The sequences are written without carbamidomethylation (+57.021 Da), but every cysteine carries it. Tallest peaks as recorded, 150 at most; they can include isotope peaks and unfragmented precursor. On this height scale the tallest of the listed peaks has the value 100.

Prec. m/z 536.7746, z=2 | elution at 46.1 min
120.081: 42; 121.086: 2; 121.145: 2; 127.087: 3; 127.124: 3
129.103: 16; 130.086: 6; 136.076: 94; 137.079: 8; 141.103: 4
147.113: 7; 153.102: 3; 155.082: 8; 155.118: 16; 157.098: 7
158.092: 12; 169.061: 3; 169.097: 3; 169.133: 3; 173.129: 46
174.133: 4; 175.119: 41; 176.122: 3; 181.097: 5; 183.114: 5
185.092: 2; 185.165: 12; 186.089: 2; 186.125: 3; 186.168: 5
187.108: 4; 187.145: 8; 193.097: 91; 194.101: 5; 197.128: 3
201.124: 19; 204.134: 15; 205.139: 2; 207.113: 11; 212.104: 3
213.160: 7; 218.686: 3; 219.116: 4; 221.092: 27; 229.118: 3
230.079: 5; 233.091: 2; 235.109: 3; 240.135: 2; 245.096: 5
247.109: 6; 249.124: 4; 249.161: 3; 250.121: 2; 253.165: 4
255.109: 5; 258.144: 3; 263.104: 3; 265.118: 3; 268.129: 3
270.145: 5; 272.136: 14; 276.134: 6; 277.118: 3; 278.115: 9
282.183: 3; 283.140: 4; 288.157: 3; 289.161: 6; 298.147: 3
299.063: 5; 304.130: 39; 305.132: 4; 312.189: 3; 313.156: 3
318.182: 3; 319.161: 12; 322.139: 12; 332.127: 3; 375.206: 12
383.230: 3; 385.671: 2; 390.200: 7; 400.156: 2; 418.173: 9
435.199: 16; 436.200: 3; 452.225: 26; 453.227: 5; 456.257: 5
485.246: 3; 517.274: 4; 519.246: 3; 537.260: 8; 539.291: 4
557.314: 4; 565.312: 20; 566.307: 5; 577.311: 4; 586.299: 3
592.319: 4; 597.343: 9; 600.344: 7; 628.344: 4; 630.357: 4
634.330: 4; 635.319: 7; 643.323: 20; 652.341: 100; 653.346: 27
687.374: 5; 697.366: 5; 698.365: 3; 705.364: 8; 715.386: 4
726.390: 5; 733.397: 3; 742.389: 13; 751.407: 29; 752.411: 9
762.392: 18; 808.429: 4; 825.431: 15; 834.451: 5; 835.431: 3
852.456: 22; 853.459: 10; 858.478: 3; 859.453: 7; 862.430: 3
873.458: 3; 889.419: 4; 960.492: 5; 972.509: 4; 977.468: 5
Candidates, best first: {"GYTVSIYNR": "99%"}
PTMs: none
Formula: C48H73N13O15
Precursor mass error: -0.2 ppm
Bond coverage: 7 of 8
Protein match: 6-phosphogluconate dehydrogenase, decarboxylating (gnd, B4ESZ4)
Residues: 26-34
Order not shown by the fragments: G1-Y2
Fragment assignments: 175.119: y1; 289.161: y2; 452.225: y3; 565.312: y4; 652.341: y5; 751.407: y6; 852.456: y7; 221.092: b2; 322.139: b3; 158.092: y1-17; 272.136: y2-17; 435.199: y3-17; 634.330: y5-18; 635.319: y5-17; 733.397: y6-18; 834.451: y7-18; 835.431: y7-17; 304.130: b3-18; 193.097: a2; 169.097: VS-18 internal; 173.129: TV-28 internal; 183.114: TV-18 internal; 187.108: VS internal; 201.124: TV internal; 247.109: YT-18 internal; 265.118: YT internal; 270.145: TVS-18 internal; 278.115: YN internal; 288.157: TVS internal; 136.076: imm(Y); 137.079: imm(Y) M+1; 174.133: TV-28 internal M+1; 176.122: y1 M+1; 194.101: a2 M+1; 305.132: b3-18 M+1; 436.200: y3-17 M+1; 453.227: y3 M+1; 653.346: y5 M+1; 752.411: y6 M+1; 853.459: y7 M+1

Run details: The study covers Candida albicans and Proteus mirabilis HI4320. Recorded for this sample: strain: HI4320; medium: KBM cell culture medium; treatment: none (unconditioned medium); time: 5 h. Peptides were generated by digestion with trypsin. Instrument of acquisition: Q Exactive HF.